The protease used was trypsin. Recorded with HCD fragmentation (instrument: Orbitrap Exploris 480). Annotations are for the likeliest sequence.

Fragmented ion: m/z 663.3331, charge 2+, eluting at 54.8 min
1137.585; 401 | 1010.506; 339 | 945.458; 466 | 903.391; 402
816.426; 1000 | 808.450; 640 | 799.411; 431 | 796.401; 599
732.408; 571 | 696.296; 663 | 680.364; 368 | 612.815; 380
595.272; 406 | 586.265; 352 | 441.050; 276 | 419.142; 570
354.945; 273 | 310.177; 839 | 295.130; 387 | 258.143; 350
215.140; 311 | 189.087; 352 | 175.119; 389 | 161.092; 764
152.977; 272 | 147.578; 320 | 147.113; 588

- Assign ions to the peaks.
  [(147.113, "y1+ +K"), (310.177, "y2+ +Y"), (680.364, "y5+ +EQI"), (808.450, "y6+ +K"), (1137.585, "y9+ +DDV"), (612.815, "y10++ +S"), (189.087, "b2+ +TS"), (419.142, "b4+ +DD"), (161.092, "a2+")]

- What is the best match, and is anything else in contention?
  TSDDVKEQIYK
Confidence in the match: confident

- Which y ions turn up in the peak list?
  y1, y2, y5, y6, y9 and y10.